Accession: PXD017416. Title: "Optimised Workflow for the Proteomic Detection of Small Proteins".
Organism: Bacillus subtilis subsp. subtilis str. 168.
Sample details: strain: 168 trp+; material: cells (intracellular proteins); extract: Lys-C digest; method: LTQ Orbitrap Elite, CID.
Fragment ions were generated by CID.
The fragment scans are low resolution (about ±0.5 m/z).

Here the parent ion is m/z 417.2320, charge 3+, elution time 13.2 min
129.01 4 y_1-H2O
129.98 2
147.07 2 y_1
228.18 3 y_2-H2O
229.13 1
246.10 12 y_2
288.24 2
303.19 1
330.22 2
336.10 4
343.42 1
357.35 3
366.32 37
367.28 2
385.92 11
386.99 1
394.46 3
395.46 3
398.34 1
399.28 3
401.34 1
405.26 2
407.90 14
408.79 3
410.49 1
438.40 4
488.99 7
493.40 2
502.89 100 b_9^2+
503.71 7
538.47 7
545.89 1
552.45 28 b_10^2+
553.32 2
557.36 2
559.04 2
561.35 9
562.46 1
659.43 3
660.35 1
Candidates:
- EGFAKLTEQVK - 55%
Neutral mass: 1248.674 Da